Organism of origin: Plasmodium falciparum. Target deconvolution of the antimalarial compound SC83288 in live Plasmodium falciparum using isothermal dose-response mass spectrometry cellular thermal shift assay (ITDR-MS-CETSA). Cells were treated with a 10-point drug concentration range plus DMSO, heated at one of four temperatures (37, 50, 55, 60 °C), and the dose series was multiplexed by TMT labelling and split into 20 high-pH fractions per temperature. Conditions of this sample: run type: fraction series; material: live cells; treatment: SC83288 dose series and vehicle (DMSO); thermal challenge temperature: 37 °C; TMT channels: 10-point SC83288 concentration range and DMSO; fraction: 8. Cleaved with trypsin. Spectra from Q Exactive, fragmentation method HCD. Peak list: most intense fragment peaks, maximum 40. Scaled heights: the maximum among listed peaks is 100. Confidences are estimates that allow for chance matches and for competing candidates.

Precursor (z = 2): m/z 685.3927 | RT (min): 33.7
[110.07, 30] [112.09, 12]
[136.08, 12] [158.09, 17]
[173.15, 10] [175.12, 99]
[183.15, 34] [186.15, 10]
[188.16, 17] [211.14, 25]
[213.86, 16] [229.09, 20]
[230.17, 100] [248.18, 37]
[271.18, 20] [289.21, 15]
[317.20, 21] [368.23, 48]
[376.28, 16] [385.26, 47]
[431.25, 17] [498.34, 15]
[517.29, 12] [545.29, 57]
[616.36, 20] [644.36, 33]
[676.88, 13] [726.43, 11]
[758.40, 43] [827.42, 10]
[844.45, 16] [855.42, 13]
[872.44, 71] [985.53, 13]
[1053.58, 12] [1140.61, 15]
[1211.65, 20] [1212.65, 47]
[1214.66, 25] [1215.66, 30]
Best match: (tmt)-SNNVNNIPLR
Probability: 0.99
Modified residues: a TMT 6/10/11-plex tag on the N-terminus
Molecular formula: C55[13C]4H101N18[15N]O18
Error: +2.3 ppm
Explained intensity: 73%
Bonds covered: 8 of 9
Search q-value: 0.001
Protein's organism: Plasmodium falciparum
Measured neutral mass: 1368.771 Da
Fragment ions: 112.09 imm(R-NH3), 158.09 y1-NH3, 175.12 y1, 183.15 IP-CO internal, 211.14 IP internal, 229.09 NN internal, 230.17 cleaved tag, 271.18 y2-NH3, 289.21 a1, 317.20 b1, 368.23 y3-NH3, 385.26 y3, 431.25 b2, 498.34 y4, 517.29 a3, 545.29 b3, 616.36 a4, 644.36 b4, 676.88 parent-NH3++, 726.43 y6, 758.40 b5, 844.45 a6, 855.42 b6-NH3, 872.44 b6, 985.53 b7, 1053.58 y9